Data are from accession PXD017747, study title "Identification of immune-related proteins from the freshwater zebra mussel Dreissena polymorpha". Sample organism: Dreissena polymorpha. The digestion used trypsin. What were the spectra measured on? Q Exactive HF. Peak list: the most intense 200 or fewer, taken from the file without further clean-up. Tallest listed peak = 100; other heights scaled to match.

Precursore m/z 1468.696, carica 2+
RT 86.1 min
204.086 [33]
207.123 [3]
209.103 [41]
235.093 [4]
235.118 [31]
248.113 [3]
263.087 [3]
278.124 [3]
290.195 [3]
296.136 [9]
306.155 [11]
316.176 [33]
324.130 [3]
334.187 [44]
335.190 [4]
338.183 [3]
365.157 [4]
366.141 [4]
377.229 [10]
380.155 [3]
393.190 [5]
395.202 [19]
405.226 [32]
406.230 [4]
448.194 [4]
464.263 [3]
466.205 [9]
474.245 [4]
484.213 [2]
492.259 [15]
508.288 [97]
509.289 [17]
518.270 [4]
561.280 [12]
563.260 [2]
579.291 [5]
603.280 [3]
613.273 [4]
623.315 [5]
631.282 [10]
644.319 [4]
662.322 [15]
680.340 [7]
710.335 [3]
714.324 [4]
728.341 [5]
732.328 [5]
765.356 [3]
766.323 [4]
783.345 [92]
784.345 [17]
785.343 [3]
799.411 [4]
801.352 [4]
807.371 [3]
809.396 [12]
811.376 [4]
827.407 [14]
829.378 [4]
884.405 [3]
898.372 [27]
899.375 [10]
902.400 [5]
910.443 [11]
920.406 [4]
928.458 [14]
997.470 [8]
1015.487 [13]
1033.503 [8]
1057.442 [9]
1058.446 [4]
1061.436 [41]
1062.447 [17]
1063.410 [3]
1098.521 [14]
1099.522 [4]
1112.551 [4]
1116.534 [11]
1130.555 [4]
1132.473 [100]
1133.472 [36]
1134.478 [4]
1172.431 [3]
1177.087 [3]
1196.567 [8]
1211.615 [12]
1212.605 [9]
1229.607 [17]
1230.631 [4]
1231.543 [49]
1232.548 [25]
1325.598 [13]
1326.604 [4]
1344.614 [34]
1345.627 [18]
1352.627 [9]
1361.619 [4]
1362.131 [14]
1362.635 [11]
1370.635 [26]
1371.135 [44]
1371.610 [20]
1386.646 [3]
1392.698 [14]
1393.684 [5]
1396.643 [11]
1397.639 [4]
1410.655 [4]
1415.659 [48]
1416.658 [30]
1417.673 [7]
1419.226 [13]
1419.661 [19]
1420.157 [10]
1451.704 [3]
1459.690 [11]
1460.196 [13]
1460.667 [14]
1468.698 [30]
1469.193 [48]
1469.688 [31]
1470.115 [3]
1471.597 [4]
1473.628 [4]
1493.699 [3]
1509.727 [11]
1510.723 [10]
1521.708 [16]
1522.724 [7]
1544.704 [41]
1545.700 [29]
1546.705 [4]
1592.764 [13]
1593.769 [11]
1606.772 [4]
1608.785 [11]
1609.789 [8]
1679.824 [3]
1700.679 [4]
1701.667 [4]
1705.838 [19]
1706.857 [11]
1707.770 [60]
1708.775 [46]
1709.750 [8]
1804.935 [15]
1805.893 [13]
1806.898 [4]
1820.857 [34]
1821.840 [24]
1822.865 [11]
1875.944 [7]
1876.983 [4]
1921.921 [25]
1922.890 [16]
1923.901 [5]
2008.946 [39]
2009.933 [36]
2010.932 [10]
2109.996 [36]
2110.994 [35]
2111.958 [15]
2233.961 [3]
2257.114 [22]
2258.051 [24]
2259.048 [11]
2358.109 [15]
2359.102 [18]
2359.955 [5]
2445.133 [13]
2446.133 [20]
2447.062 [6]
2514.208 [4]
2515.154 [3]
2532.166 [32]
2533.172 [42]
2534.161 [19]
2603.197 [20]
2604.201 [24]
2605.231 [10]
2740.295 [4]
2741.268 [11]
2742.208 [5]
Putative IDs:
  VPHASSTFTSTLYEALVAYDC(cam)DLGYR, probability 0.99
Theoretical neutral mass: 2935.3698 Da | Explained intensity: 77% | Observed mass: 2935.377 Da | Residues the ladder does not order: V1-P2, Y25-R26
Explained peaks:
PH-CO internal: 207.123
HA internal: 209.103
PH internal: 235.118
HAS-H2O internal: 278.124
HAS internal: 296.136
PHA internal: 306.155
b3-H2O: 316.176
b3: 334.187
b3 isotope: 335.190
y2: 338.183
a4: 377.229
PHAS internal: 393.190
y3: 395.202
b4: 405.226
b4 isotope: 406.230
a5: 464.263
b5-H2O: 474.245
b5: 492.259
y4: 508.288
y4 isotope: 509.289
b6-H2O: 561.280
b6: 579.291
y5: 623.315
b7-H2O: 662.322
b7: 680.340
y6-NH3: 766.323
y6: 783.345
y6 isotope: 784.345
y6 2nd isotope: 785.343
a8: 799.411
b8-H2O: 809.396
b8: 827.407
y7: 898.372
y7 isotope: 899.375
b9-H2O: 910.443
b9: 928.458
b10-H2O: 997.470
b10: 1015.487
y8: 1061.436
y8 isotope: 1062.447
b11-H2O: 1098.521
b11-H2O isotope: 1099.522
b11: 1116.534
y9: 1132.473
y9 isotope: 1133.472
y9 2nd isotope: 1134.478
b12-H2O: 1211.615
b12: 1229.607
y10: 1231.543
y10 isotope: 1232.548
y11: 1344.614
y11 isotope: 1345.627
y24-H2O 2+: 1361.619
y24-NH3 2+: 1362.131
y24-NH3 2+ isotope: 1362.635
y24 2+: 1370.635
y24 2+ isotope: 1371.135
b13: 1392.698
y25-NH3 2+: 1410.655
y12: 1415.659
y12 isotope: 1416.658
y12 2nd isotope: 1417.673
parent-H2O 2+: 1459.690
parent-H2O 2+ isotope: 1460.196
parent 2+: 1468.698
parent 2+ isotope: 1469.193
parent 2+ 2nd isotope: 1469.688
b14: 1521.708
b14 isotope: 1522.724
y13: 1544.704
y13 isotope: 1545.700
y13 2nd isotope: 1546.705
b15: 1592.764
b15 isotope: 1593.769
b16: 1705.838
y14: 1707.770
y14 isotope: 1708.775
b17: 1804.935
y15: 1820.857
b18: 1875.944
y16: 1921.921
y17: 2008.946
y17 isotope: 2009.933
y17 2nd isotope: 2010.932
y18: 2109.996
y18 isotope: 2110.994
y20: 2358.109
y20 isotope: 2359.102
y21: 2445.133
y21 isotope: 2446.133
y22-NH3: 2515.154
y22: 2532.166
y22 isotope: 2533.172
y22 2nd isotope: 2534.161
y23: 2603.197
y23 isotope: 2604.201
y24: 2740.295